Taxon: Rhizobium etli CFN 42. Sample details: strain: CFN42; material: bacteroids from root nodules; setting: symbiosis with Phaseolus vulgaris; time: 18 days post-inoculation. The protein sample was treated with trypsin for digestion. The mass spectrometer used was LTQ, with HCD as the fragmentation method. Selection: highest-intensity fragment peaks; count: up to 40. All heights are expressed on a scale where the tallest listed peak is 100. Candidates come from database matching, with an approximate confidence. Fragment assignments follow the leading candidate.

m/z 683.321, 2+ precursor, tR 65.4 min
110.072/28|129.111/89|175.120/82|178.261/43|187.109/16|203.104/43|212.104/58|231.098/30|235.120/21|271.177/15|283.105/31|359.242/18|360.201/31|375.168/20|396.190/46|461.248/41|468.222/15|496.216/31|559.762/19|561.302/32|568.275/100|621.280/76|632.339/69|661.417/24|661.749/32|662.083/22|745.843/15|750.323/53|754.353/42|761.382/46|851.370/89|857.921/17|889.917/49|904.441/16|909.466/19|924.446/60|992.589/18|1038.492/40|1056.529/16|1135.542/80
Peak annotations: {"y1 +R": 175.12, "y3 +LA": 359.24, "y5 +SD": 561.30, "y6 +A": 632.34, "y7 +Q[Deamidated]": 761.38, "y8 +Y": 924.45, "y9 +N": 1038.49, "y10 +P": 1135.54, "y10(2+)": 568.28, "b2 +TE": 231.10, "y10-NH3(2+)": 559.76, "a2": 203.10, "internal PNY": 375.17}
Proposed sequence: TEPNYQ[Deamidated]ASDLAR, 0.99
Molecular formula: C57H88N16O23 | Calculated monoisotopic mass: 1364.6208 Da | Matched intensity: 40% | Bonds covered: 8 of 11 | From protein: Peroxidase protein (RHE_CH01162, Q2KB19) | Species: Rhizobium etli | Stretches of unproven order: T1-E2, S8-D9, L10-A11